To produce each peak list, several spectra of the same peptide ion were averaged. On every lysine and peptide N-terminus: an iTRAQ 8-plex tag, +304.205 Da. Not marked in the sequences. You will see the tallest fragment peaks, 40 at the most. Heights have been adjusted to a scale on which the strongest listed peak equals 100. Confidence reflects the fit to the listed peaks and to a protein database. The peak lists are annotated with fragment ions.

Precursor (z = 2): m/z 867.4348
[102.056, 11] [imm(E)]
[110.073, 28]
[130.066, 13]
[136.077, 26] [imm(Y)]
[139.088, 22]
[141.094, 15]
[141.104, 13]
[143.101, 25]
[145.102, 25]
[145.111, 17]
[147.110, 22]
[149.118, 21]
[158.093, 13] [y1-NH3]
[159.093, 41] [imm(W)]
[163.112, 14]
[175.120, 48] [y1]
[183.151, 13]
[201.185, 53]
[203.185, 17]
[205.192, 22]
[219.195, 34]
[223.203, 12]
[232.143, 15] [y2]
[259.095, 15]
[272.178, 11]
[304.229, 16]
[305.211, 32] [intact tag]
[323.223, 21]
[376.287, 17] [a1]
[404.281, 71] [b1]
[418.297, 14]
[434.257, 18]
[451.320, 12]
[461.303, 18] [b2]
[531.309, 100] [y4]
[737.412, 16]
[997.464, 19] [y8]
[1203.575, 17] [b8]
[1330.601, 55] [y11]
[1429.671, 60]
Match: VGFEMGYDWLGR (99%)
Mods: only the fixed ones
Elemental formula: C73[13C]7H116N19[15N]O21S
Share of listed intensity explained: 47%
Protein: Outer membrane protein A (ompA, P0A910)
Location: 70-81

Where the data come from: The sample originates from Escherichia coli. Dissociation method: HCD.